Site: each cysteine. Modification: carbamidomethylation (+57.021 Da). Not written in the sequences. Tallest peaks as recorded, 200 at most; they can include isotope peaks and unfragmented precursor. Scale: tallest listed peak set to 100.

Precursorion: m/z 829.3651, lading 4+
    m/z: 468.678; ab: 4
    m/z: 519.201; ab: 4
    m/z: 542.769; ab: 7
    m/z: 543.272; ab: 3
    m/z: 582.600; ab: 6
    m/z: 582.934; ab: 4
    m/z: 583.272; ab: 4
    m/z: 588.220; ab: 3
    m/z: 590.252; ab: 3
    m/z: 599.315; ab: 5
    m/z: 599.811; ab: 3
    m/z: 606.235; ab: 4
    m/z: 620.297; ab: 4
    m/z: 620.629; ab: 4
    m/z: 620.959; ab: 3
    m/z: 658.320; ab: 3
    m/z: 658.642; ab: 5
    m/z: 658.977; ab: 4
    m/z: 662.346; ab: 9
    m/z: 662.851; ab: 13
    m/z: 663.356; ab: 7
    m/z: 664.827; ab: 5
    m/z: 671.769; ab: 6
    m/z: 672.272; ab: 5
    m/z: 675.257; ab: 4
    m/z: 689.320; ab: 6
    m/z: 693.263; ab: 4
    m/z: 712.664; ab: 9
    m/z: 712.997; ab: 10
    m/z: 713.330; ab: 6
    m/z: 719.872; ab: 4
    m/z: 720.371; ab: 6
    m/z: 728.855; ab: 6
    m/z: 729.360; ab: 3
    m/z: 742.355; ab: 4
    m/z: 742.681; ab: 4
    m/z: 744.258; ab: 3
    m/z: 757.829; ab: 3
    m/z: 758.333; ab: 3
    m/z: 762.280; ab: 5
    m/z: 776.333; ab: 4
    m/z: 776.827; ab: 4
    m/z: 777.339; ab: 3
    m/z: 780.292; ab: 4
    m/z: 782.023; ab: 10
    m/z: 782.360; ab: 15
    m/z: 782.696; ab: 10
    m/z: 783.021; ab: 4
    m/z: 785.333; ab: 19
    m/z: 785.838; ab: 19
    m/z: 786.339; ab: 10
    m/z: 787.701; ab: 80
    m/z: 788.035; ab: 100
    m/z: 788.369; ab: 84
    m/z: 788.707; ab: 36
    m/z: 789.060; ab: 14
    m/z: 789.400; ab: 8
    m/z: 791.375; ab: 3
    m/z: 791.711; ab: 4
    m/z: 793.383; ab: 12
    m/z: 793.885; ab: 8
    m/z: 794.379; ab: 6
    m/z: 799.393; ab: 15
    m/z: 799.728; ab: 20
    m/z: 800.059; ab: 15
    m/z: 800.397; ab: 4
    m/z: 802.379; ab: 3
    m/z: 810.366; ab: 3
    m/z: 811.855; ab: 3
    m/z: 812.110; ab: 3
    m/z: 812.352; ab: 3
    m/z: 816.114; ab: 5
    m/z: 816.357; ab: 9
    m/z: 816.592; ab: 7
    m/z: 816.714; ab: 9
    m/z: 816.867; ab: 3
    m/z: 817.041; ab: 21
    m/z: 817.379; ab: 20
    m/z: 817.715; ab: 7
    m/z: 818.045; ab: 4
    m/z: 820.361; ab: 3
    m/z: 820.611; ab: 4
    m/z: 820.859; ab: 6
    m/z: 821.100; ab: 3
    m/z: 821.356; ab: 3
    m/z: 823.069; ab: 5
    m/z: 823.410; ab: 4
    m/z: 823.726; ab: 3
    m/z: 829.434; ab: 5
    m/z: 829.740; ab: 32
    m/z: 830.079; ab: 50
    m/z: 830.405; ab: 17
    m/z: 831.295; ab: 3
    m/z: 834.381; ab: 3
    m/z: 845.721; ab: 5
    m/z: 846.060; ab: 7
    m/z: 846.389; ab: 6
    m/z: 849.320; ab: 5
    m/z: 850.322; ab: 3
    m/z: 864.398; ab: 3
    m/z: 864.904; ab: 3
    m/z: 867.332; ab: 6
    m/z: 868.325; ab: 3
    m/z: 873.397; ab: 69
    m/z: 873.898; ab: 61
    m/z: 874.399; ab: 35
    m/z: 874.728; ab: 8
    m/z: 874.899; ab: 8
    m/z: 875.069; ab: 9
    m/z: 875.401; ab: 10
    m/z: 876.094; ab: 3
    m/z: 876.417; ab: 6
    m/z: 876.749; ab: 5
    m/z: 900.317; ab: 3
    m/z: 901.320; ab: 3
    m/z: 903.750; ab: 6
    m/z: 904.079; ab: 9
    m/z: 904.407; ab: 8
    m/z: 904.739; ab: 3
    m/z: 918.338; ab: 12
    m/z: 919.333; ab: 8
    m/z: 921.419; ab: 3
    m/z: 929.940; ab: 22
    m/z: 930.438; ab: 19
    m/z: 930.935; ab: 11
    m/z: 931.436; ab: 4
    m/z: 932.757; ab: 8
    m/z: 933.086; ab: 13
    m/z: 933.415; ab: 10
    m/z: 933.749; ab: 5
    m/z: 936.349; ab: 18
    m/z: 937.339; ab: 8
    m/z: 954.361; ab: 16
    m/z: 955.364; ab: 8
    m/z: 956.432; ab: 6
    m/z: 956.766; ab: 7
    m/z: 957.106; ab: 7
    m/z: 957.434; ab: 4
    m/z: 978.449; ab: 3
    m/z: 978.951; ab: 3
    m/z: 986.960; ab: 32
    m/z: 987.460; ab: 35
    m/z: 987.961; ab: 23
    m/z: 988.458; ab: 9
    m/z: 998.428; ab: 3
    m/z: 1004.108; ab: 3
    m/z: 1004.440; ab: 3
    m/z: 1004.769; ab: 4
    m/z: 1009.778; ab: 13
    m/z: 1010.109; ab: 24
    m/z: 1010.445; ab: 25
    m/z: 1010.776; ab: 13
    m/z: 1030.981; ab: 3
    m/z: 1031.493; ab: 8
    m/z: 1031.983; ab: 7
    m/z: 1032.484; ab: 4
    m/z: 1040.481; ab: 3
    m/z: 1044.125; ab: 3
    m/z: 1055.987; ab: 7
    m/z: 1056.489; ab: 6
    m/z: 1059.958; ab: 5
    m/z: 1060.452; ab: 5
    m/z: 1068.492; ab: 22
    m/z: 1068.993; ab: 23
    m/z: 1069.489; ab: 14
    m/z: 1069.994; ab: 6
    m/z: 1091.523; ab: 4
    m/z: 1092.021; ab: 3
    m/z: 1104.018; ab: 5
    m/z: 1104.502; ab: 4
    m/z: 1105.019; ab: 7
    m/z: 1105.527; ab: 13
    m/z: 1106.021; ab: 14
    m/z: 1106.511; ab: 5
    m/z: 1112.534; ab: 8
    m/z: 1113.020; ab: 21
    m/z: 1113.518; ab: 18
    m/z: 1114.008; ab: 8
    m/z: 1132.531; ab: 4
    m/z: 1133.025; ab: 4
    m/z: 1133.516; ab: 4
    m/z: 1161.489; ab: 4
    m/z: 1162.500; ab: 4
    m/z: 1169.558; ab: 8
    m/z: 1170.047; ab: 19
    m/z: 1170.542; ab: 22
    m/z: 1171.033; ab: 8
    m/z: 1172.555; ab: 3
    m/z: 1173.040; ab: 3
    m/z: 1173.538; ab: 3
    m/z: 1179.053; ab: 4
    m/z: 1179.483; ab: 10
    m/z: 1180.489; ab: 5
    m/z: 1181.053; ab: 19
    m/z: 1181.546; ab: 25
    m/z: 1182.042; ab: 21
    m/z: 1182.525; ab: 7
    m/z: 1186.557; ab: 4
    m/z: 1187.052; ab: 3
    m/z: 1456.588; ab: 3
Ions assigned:
* 542.769 = y8²⁺
* 599.315 = y9²⁺
* 664.827 = y10²⁺
* 728.855 = y11²⁺
* 793.383 = y12²⁺
* 873.397 = y13²⁺
* 582.600 = y13³⁺
* 929.940 = y14²⁺
* 620.297 = y14³⁺
* 986.960 = y15²⁺
* 1068.492 = y16²⁺
* 712.664 = y16³⁺
* 1132.531 = y17²⁺
* 1181.053 = y18²⁺
* 787.701 = y18³⁺
* 816.714 = y19³⁺
* 845.721 = y20³⁺
* 903.750 = y22³⁺
* 932.757 = y23³⁺
* 956.432 = y24³⁺
* 1009.778 = y25³⁺
* 519.201 = b4
* 606.235 = b5
* 693.263 = b6
* 780.292 = b7
* 867.332 = b8
* 954.361 = b9
* 1179.483 = b11
* 1456.588 = b13
* 864.398 = y13-H2O²⁺
* 921.419 = y14-NH3²⁺
* 978.449 = y15-NH3²⁺
* 588.220 = b5-H2O
* 675.257 = b6-H2O
* 762.280 = b7-H2O
* 849.320 = b8-H2O
* 936.349 = b9-H2O
* 543.272 = y8²⁺ iso1
* 582.934 = y13³⁺ iso1
* 583.272 = y13³⁺ iso2
* 599.811 = y9²⁺ iso1
* 620.629 = y14³⁺ iso1
* 620.959 = y14³⁺ iso2
* 712.997 = y16³⁺ iso1
* 713.330 = y16³⁺ iso2
* 729.360 = y11²⁺ iso1
* 788.035 = y18³⁺ iso1
* 788.369 = y18³⁺ iso2
* 788.707 = y18³⁺ iso3
* 793.885 = y12²⁺ iso1
* 794.379 = y12²⁺ iso2
* 817.041 = y19³⁺ iso1
* 817.379 = y19³⁺ iso2
* 817.715 = y19³⁺ iso3
* 846.060 = y20³⁺ iso1
* 846.389 = y20³⁺ iso2
* 850.322 = b8-H2O iso1
* 864.904 = y13-H2O²⁺ iso1
* 873.898 = y13²⁺ iso1
* 874.399 = y13²⁺ iso2
* 874.899 = y13²⁺ iso3
* 904.079 = y22³⁺ iso1
* 904.407 = y22³⁺ iso2
* 904.739 = y22³⁺ iso3
* 930.438 = y14²⁺ iso1
* 930.935 = y14²⁺ iso2
* 931.436 = y14²⁺ iso3
* 933.086 = y23³⁺ iso1
* 933.415 = y23³⁺ iso2
* 933.749 = y23³⁺ iso3
* 955.364 = b9 iso1
* 956.766 = y24³⁺ iso1
* 957.106 = y24³⁺ iso2
* 957.434 = y24³⁺ iso3
* 978.951 = y15-NH3²⁺ iso1
* 987.460 = y15²⁺ iso1
* 987.961 = y15²⁺ iso2
* 988.458 = y15²⁺ iso3
* 1010.109 = y25³⁺ iso1
* 1010.445 = y25³⁺ iso2
* 1010.776 = y25³⁺ iso3
* 1068.993 = y16²⁺ iso1
* 1069.489 = y16²⁺ iso2
* 1069.994 = y16²⁺ iso3
* 1133.025 = y17²⁺ iso1
* 1180.489 = b11 iso1
* 1181.546 = y18²⁺ iso1
* 1182.042 = y18²⁺ iso2
ID: WTCASSSSSPQYNICEQMIQIREDHMR (very strong)
Error: -1.8 ppm
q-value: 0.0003
Taxon: Mus musculus
Order not shown by the fragments: W1-T2, Q20-R27

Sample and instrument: Source species: Mus musculus. The sample: run type: fraction series; strain: C57BL/6; material: hippocampus; extract: synaptosome fraction; treatment: DSSO cross-linking; fraction: SCX fraction 18. Digestion protease: trypsin. Data were collected with CID fragmentation on LTQ Orbitrap Elite.